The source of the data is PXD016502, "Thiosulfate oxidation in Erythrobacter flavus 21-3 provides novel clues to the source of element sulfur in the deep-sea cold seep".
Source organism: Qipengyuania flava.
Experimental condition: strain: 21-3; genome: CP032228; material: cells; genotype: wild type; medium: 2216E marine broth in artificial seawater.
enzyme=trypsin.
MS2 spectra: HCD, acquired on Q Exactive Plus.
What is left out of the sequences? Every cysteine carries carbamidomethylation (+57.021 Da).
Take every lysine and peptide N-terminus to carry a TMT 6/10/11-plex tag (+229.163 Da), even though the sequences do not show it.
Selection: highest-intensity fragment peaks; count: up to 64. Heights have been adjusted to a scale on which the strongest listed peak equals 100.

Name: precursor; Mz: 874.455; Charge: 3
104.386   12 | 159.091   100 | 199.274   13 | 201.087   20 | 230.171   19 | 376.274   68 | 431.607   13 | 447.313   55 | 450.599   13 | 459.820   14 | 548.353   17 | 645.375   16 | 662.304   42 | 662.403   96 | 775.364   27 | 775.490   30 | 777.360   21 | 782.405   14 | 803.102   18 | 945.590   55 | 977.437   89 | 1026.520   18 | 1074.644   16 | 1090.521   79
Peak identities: {"y1 +K": 376.274, "y2 +A": 447.313, "y3 +T": 548.353, "y4 +N": 662.403, "y5 +L": 775.490, "y7 +GL": 945.590, "b5": 777.360, "b7 +AE": 977.437, "b8 +I": 1090.521, "y4-NH3": 645.375, "b8-CH4SO": 1026.520, "AE internal": 201.087, "immonium W": 159.091, "cleaved tag": 230.171}
Likeliest peptide: M(ox)DLGDAEIWDGDLGLLNTAK, 90%
Mods: oxidation on M1
Share of listed intensity explained: 79%
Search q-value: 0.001
Precursor neutral mass: 2620.343 Da